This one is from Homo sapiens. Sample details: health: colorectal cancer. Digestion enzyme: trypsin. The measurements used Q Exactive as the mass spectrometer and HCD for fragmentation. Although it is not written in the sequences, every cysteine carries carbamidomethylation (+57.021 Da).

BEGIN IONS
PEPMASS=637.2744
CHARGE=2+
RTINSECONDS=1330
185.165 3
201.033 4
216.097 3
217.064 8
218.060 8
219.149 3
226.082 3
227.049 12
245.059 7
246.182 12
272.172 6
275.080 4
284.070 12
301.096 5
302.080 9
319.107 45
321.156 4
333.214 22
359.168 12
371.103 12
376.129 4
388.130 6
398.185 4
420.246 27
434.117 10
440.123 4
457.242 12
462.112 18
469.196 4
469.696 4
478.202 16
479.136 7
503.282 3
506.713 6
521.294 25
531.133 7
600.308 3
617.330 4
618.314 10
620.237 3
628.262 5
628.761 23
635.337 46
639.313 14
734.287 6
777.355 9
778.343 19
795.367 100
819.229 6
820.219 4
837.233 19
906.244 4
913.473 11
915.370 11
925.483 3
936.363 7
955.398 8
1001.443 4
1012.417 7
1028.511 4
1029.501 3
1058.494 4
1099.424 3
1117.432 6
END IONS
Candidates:
  RSDGSCAW[Oxidation]YR - tentative, 40%
Labelled peaks: y7 (915.37); y9 (1117.43); b3 (359.17); b7 (734.29); b8 (936.36); b9 (1099.42); y2-NH3 (321.16); precursor-H2O 2+ (628.26); precursor-NH3 2+ (628.76)